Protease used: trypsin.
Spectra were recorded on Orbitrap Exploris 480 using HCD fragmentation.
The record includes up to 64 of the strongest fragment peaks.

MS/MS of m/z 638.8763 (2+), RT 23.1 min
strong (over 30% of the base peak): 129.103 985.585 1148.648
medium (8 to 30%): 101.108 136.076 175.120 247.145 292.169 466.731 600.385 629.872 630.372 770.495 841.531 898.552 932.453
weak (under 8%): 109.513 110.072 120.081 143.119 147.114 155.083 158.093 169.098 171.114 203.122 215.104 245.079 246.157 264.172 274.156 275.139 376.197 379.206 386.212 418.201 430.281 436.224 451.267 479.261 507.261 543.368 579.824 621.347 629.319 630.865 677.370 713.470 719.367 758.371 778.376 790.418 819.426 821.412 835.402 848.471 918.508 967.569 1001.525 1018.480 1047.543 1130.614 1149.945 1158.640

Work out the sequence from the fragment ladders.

From precursor m/z 638.8763 and charge 2+, the neutral mass comes to 1275.738 Da.

y series, read from the C-terminus, starting from water plus a proton (19.018):
y1 175.120: +156.102 = R
y2 246.157: +71.037 = A
y4 430.281: +184.124 = tentatively A + L/I, order unknown
y5 543.368: +113.087 = L/I
y6 600.385: +57.017 = G
y7 713.470: +113.085 = L/I
y8 770.495: +57.025 = G
y9 841.531: +71.036 = A
y10 898.552: +57.021 = G
y11 985.585: +87.033 = S
y12 1148.648: +163.063 = Y
Interval from the last y ion to the full peptide (MH+): 128.10 = K

In the b series, reading runs from the N-terminus and begins at a proton (1.007):
b2 292.169: +291.162 = tentatively K + Y, order unknown
b3 379.206: +87.037 = S
b4 436.224: +57.018 = G
b5 507.261: +71.037 = A
b7 677.370: +170.109 = tentatively A + V, or G + L/I, order unknown
b ion 918.508: +241.138 = tentatively L/I + Q, order unknown
Gap between the last b ion and the whole peptide (MH+, less water): 340.23 = an unresolved gap

Given the precursor mass, the b ion at 918.508 and the y ion at 430.281 break bonds that are 71.04 apart: A
Given the precursor mass, the b ion at 918.508 and the y ion at 246.157 break bonds that are 113.09 apart: L/I

Result: KYSGAGLGLAIAR, 1275.730 Da (calculated). The mass differences alone cannot distinguish L from I.

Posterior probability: 99%
Assigned peaks:
* 175.120 = y(1)+
* 246.157 = y(2)+
* 430.281 = y(4)+
* 543.368 = y(5)+
* 600.385 = y(6)+
* 713.470 = y(7)+
* 770.495 = y(8)+
* 841.531 = y(9)+
* 898.552 = y(10)+
* 985.585 = y(11)+
* 1148.648 = y(12)+
* 292.169 = b(2)+
* 379.206 = b(3)+
* 436.224 = b(4)+
* 507.261 = b(5)+
* 677.370 = b(7)+
* 918.508 = b(10)+
* 158.093 = y(1)-NH3+
* 967.569 = y(11)-H2O+
* 274.156 = b(2)-H2O+
* 275.139 = b(2)-NH3+
* 101.108 = a(1)+
* 264.172 = a(2)+
* 479.261 = a(5)+
* 629.872 = precursor-H2O++
* 630.372 = precursor-NH3++
* 143.119 = int. GL-CO
* 171.114 = int. GL
* 136.076 = imm(Y)
Looks chimeric with: VDEPGPDDLYR, charge 2, m/z 638.30; its peaks: b(2)+ 215.104, y(3)+ 451.267, y(6)+ 778.376, y(7)+ 835.402, y(8)+ 932.453